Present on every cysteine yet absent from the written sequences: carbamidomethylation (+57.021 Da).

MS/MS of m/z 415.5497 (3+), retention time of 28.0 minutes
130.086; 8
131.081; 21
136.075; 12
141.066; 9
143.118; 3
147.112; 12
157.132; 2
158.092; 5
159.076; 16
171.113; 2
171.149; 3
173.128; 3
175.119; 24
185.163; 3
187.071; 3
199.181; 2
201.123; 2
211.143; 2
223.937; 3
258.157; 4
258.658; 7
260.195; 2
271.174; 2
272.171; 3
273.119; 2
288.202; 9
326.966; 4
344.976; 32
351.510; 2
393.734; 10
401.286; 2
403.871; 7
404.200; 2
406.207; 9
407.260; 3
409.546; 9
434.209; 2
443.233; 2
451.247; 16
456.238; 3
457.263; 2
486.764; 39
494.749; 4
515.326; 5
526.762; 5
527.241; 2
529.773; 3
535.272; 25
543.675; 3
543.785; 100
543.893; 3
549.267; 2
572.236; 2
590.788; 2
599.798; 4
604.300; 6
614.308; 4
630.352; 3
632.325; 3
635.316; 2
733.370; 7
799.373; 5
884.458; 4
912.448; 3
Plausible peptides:
  GTNADRDNLIR 99%
Precursor mass error: +0.3 ppm
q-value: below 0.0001
Measured neutral mass: 1243.627 Da
Order taken from the database: G1-T2
Matched peaks: 175.119: y1, 288.202: y2, 401.286: y3, 515.326: y4, 630.352: y5, 393.734: y6^2, 451.247: y7^2, 486.764: y8^2, 543.785: y9^2, 159.076: b2, 273.119: b3, 158.092: y1-NH3, 271.174: y2-NH3, 884.458: y7-NH3, 535.272: y9-NH3^2, 141.066: b2-H2O, 526.762: b10-H2O^2, 131.081: a2, 409.546: p-H2O^3, 187.071: internal AD

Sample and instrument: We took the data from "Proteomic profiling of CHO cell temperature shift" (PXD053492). The biological material was derived from Cricetulus griseus. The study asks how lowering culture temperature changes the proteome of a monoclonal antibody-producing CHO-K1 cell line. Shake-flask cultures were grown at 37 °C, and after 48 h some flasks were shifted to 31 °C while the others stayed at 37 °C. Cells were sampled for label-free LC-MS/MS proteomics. Recorded for this sample: strain: CHO-K1 (monoclonal antibody producing); material: cells; medium: SFM-II; treatment: 37 °C (no shift). Digestion of the proteins employed trypsin. The peptide ions were fragmented by HCD; the mass spectrometer was Orbitrap Eclipse.